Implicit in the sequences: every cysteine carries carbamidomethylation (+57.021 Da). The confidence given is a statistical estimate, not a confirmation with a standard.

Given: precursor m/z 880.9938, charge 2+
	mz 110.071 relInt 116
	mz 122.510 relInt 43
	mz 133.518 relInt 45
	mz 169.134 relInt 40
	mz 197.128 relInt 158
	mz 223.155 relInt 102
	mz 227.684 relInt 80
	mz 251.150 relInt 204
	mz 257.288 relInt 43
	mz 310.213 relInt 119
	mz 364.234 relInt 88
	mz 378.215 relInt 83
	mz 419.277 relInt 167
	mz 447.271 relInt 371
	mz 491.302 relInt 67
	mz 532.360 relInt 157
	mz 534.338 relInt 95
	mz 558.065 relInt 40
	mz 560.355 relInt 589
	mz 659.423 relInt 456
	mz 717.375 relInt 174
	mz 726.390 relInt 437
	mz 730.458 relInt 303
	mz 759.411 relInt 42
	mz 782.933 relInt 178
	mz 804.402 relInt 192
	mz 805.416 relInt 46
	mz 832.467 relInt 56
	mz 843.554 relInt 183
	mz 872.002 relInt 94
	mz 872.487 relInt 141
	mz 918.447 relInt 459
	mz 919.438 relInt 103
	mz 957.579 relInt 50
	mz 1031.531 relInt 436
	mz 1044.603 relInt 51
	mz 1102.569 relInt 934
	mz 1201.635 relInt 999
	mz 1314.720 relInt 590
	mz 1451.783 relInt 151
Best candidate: PVLHLVALNSPLSGGMR
How sure: secure
Mods: none | Molecular formula: C78H133N23O21S | Calculated monoisotopic mass: 1759.9767 Da | Mass error: -2.1 ppm | Explained intensity: 90% | Protein match: Collagen alpha-1(XVIII) chain (COL18A1, P39060) | Protein positions: 1579-1595 | Neutral mass: 1759.973 Da | Peptide ends: one end was not made by the enzyme
Assigned peaks:
1201.635  y12
1102.569  y11
1314.720  y13
560.355  b5
918.447  y9
659.423  b6
726.390  y14++
1031.531  y10
447.271  b4
730.458  b7
251.150  internal-LH
804.402  y8
843.554  b8
782.933  y15++
717.375  y7
419.277  a4
197.128  b2
532.360  a5
1451.783  y14
872.487  prec-NH3++
310.213  b3
110.071  imm. H
223.155  internal-LH-CO
364.234  internal-LHL
832.467  y16++
957.579  b9
169.134  a2

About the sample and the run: The biological material was derived from Homo sapiens. Proteomic analysis of colon biopsy tissue from ulcerative colitis patients, comparing responders and non-responders to infliximab, and severe versus mild disease without infliximab history. The aim is to identify candidate drug targets and predictors of non-response to infliximab. Recorded for this sample: material: colon biopsy tissue; clinical group: severe ulcerative colitis; treatment: none (no infliximab history). The proteins had been digested by trypsin. Note that the data were acquired on Orbitrap Exploris 480 with HCD fragmentation.